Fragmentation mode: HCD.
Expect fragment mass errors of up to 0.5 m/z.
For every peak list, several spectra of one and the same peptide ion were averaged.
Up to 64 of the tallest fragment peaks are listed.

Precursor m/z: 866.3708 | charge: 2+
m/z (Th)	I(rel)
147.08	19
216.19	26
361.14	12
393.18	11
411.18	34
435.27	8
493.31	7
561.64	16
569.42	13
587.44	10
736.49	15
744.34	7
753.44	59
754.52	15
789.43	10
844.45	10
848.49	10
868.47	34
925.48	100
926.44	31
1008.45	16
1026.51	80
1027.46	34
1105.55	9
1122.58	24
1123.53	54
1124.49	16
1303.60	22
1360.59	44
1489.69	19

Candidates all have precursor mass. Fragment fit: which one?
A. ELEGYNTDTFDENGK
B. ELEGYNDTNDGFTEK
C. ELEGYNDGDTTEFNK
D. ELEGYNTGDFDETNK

Answer: D
The matched b and y ions number 6 for A, 5 for B, 5 for C and 8 for D.

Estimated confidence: 0.99
Matched peaks: {"y1 +K": 147.08, "y6": 753.44, "y7 +D": 868.47, "y8 +G": 925.48, "y9 +T": 1026.51, "y11 +YN": 1303.60, "y12 +G": 1360.59, "y13 +E": 1489.69, "y9-H2O": 1008.45, "y10-H2O": 1122.58, "y10-NH3": 1123.53, "b4-H2O": 411.18, "b7-H2O": 789.43, "y13-H2O^2+ or y6-NH3": 736.49, "y6 isotope": 754.52, "y8 isotope": 926.44, "y9 isotope": 1027.46, "y10-NH3 isotope": 1124.49}